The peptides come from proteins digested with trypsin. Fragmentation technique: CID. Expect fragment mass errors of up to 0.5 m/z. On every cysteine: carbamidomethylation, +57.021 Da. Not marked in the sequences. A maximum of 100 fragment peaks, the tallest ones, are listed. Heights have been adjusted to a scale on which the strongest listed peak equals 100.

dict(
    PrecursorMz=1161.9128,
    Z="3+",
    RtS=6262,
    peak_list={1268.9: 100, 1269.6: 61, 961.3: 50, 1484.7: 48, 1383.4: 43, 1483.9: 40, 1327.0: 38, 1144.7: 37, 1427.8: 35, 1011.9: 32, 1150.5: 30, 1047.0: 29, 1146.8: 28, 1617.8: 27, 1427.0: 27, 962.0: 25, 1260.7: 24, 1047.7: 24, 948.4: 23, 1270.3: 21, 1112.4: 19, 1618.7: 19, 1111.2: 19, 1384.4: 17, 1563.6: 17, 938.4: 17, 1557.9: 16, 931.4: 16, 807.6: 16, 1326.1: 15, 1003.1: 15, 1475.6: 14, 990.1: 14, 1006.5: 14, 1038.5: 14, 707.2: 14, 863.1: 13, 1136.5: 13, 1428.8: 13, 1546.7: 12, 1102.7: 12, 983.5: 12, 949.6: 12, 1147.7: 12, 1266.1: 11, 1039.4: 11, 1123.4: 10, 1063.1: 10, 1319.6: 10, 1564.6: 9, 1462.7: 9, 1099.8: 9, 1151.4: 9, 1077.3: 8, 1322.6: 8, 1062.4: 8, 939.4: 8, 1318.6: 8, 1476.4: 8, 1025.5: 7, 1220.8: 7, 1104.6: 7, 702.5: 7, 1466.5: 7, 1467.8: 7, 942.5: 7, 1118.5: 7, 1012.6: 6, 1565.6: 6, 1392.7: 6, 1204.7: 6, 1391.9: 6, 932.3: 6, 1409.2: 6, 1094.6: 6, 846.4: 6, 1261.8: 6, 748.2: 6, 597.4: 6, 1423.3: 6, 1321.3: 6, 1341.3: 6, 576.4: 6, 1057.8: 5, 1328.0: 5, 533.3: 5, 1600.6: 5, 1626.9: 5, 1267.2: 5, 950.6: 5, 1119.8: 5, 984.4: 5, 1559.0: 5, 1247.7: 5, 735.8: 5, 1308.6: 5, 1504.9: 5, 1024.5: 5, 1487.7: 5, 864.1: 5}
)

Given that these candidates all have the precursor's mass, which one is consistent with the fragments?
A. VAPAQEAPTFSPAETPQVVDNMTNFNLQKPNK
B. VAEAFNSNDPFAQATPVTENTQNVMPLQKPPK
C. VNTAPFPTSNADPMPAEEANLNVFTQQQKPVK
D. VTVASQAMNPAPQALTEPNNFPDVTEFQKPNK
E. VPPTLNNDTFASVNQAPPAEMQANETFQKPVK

B
How many b and y ions match? 7 for A, 21 for B, 2 for C, 3 for D and 1 for E.

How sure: very high, 99%
Matched peaks: 597.4 -> y5, 807.6 -> y7, 938.4 -> y8, 576.4 -> y10++, 863.1 -> y15++, 961.3 -> y17++, 1011.9 -> y18++, 1047.0 -> y19++, 1111.2 -> y20++, 1146.8 -> y21++, 1268.9 -> y23++, 1326.1 -> y24++, 1383.4 -> y25++, 1427.0 -> y26++, 1483.9 -> y27++, 948.4 -> b9, 1462.7 -> b14, 1546.7 -> b15-NH3, 931.4 -> b9-NH3 or b18++, 1563.6 -> b15 or b29-H2O++, 939.4 -> y8 iso1